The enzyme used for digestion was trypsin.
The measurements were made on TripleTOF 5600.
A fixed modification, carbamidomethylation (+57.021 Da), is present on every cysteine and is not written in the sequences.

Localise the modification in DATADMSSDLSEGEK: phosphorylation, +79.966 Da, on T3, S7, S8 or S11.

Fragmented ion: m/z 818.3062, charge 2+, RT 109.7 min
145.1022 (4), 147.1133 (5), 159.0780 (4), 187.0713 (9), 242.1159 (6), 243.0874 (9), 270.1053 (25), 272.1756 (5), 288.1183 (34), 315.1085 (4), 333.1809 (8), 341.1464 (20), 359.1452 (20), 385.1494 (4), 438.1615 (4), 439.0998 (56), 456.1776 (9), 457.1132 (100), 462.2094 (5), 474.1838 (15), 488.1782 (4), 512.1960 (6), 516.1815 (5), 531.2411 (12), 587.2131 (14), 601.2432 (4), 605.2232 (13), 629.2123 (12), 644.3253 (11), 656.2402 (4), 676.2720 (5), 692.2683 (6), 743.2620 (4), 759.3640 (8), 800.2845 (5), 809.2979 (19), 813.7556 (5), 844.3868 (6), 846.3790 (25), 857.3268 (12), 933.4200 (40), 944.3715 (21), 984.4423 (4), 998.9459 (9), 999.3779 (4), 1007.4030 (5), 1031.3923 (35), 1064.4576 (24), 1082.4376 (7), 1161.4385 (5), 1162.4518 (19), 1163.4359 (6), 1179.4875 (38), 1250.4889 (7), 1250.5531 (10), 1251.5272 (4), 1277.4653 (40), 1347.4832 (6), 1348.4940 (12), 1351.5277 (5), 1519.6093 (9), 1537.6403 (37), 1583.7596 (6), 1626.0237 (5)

The peptide is DATADMSSDLS[Phospho]EGEK; the site is S11. There is a fit between y(5) at 629.2123, y(7) at 857.3268 and b(10) at 1007.4030 and S11, and none between y(5) at 629.2123, y(7) at 857.3268 and b(10) at 1007.4030 and S8. Checked against y(5) at 629.2123, y(7) at 857.3268 and y(8) at 944.3715: S11 fits, no fit for S7. b(3) at 288.1183, y(9) at 1031.3923 and y(11) at 1277.4653 will fit S11 but will not fit T3.

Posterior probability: 0.99
Ions assigned: 147.1133 (y(1)); 159.0780 (a(2)); 187.0713 (b(2)); 270.1053 (b(3)-H2O); 288.1183 (b(3)); 333.1809 (y(3)); 341.1464 (b(4)-H2O); 456.1776 (b(5)-H2O); 474.1838 (b(5)); 531.2411 (y(5)-H3PO4); 587.2131 (b(6)-H2O); 605.2232 (b(6)); 629.2123 (y(5)); 644.3253 (y(6)-H3PO4); 692.2683 (b(7)); 759.3640 (y(7)-H3PO4); 809.2979 (prec-H2O++); 846.3790 (y(8)-H3PO4); 857.3268 (y(7)); 933.4200 (y(9)-H3PO4); 944.3715 (y(8)); 1007.4030 (b(10)); 1031.3923 (y(9)); 1064.4576 (y(10)-H3PO4); 1162.4518 (y(10)); 1179.4875 (y(11)-H3PO4); 1277.4653 (y(11)); 1348.4940 (y(12))